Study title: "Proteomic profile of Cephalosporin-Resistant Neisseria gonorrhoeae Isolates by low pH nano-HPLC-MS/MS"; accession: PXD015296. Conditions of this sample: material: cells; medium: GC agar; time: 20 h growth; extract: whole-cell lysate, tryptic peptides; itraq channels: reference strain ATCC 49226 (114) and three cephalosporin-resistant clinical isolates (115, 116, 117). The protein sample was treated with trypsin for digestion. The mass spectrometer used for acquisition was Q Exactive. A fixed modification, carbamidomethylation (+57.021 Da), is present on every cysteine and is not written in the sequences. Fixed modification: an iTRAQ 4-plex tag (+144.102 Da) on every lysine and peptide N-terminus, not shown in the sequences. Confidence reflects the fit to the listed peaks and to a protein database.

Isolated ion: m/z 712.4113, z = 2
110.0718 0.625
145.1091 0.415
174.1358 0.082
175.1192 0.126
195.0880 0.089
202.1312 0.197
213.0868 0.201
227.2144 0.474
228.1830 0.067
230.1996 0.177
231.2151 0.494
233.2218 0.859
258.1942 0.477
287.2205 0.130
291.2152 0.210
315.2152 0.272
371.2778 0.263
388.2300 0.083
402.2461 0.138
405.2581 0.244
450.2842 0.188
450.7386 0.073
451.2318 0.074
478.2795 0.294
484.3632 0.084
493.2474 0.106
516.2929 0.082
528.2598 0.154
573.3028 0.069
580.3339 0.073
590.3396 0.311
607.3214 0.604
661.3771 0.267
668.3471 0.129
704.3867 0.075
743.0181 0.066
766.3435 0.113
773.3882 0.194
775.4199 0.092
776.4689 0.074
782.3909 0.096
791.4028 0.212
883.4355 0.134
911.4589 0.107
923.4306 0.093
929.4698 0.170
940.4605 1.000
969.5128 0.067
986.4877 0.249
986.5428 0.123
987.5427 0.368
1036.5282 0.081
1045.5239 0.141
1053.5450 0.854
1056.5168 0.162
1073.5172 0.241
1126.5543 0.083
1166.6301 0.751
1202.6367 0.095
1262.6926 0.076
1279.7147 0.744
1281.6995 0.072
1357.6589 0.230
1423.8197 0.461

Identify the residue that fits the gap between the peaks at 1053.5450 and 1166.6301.
The separation is 113.0851, consistent with leucine or isoleucine (L/I) at residue mass 113.0841.

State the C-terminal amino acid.
Arginine, R.

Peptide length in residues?
11 amino acid residues.

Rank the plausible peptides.
#1 LIIGTNHENIR (confidence 99%)

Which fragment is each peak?
175.1192 = y1 +R, 402.2461 = y3 +NI, 668.3471 = y5 +HE, 782.3909 = y6 +N, 883.4355 = y7 +T, 940.4605 = y8 +G, 1053.5450 = y9 +I, 1166.6301 = y10 +I, 258.1942 = b1 +L, 371.2778 = b2 +I, 484.3632 = b3 +I, 923.4306 = y8-NH3, 230.1996 = a1, 1423.8197 = precursor, 110.0718 = imm(H), 145.1091 = whole tag